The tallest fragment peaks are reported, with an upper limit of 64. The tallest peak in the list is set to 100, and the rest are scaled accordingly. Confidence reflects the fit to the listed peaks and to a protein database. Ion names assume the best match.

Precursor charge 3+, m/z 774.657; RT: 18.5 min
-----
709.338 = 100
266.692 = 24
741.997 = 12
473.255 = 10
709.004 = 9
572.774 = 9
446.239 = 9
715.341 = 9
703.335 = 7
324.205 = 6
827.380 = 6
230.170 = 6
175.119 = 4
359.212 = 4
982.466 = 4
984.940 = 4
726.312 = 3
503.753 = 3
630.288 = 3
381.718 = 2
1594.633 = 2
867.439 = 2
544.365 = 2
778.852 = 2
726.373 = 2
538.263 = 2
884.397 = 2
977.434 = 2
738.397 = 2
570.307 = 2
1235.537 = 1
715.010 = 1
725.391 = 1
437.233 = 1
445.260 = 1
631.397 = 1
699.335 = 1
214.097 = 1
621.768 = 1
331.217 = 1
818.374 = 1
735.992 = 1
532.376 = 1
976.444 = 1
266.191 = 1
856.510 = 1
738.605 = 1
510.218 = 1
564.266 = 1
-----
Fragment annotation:
175.119,y1 +R
532.376,y2 +K(+229.16)
266.692,y2++
324.205,y3++ +D
381.718,y4++ +D
446.239,y5++ +E
503.753,y6++ +D
359.212,b1 +(+229.16)-E
473.255,b2 +N
570.307,b3 +P
738.397,b5 +PA
867.439,b6 +E
982.466,b7 +D
437.233,y5-H2O++
538.263,y7-H3PO4++
621.768,y8-H3PO4++
331.217,a1
445.260,a2
741.997,p-H3PO4+++
510.218,internal PPAED
230.170,intact tag
Sequence: (+229.16)-ENPPAEDS(+79.97)S(+79.97)DEDDK(+229.16)R (0.99)
PTMs: a TMT 6/10/11-plex tag on the N-terminus, phosphorylation on S8, phosphorylation on S9 and a TMT 6/10/11-plex tag on K14; Chemical formula: C82[13C]8H144N22[15N]2O43P2; Intensity explained: 36%; Cleavages seen: 12 of 14; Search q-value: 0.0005; Taxon: Danio rerio; Measured neutral mass: 2320.949 Da; Residues whose order the peaks leave open: P4-A5

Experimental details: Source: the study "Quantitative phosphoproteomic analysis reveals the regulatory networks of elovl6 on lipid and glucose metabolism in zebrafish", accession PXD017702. The material is from Danio rerio. The sample: material: liver; extract: IMAC phosphopeptide enrichment; tmt mix: wild type and elovl6 knockout livers. The proteins underwent trypsin digestion. Spectra were recorded on Q Exactive Plus using HCD fragmentation.